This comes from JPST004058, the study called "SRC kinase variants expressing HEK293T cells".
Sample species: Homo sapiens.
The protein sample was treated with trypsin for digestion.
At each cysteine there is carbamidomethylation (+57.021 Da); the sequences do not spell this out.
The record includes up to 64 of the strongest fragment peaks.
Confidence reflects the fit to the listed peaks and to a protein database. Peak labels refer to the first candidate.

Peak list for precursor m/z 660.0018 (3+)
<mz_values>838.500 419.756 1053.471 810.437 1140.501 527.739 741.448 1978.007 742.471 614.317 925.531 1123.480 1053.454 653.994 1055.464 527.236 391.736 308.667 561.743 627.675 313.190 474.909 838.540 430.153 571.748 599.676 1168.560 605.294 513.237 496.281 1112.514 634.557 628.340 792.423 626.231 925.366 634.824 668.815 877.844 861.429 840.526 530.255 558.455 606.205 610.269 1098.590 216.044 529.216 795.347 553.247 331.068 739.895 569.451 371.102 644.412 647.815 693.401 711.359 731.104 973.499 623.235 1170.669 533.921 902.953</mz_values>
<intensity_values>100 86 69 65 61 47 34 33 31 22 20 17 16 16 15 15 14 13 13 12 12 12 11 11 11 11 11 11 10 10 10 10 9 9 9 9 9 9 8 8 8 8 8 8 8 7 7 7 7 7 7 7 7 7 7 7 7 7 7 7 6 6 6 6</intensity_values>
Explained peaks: 741.448 [y7] | 838.500 [y8] | 419.756 [y8++] | 925.531 [y9] | 1168.560 [y10] | 614.317 [b6] | 711.359 [b7] | 810.437 [b8] | 1053.471 [b9] | 527.236 [b9++] | 1140.501 [b10] | 792.423 [b8-H2O] | 1123.480 [b10-NH3] | 561.743 [b10-H2O++] | 610.269 [b11-H2O++] | 653.994 [p-H2O+++] | 331.068 [Y[+79.9663]S internal] | 216.044 [imm Y(ph)]
Likeliest peptide: KLEEGGPVY[+79.9663]SPPAEVVVK (confidence 0.90)
Mods: phosphorylation on Y9
Calculated mass: 1976.9860 Da
Error: -1.2 ppm
Share of listed intensity explained: 53%
Backbone bonds with an ion: 6 of 17
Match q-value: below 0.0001
Precursor neutral mass: 1976.984 Da